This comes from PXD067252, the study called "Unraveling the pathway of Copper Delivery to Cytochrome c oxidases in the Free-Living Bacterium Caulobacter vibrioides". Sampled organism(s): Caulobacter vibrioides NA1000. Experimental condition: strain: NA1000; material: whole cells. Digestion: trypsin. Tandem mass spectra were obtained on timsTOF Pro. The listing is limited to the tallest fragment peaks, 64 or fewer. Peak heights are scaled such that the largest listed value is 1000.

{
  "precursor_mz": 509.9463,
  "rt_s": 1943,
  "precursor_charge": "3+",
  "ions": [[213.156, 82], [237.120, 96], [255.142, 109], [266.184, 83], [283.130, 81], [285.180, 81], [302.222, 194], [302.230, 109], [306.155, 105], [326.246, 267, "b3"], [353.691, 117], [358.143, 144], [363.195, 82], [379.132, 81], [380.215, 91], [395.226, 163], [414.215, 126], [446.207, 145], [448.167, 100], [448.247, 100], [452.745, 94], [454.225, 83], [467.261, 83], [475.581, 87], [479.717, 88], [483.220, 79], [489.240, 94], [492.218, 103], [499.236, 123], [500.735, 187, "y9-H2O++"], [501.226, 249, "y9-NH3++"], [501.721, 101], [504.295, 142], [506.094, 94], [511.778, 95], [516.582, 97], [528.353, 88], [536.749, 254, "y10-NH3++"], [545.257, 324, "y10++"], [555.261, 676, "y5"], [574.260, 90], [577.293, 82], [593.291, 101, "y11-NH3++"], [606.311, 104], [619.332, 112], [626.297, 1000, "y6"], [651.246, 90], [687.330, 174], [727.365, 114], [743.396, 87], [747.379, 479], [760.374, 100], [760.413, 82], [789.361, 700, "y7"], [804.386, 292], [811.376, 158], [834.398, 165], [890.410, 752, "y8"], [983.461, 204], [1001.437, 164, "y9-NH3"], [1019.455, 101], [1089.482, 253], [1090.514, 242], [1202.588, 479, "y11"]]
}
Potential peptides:
1. LLVLAQTYAGHADR (0.90)
Modifications: none
Chemical formula: C68H110N20O20
Theoretical neutral mass: 1526.8205 Da
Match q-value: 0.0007
Species: Caulobacter vibrioides
Neutral mass: 1526.817 Da
Residues the ladder does not order: L1-V3, A5-Q6, G10-R14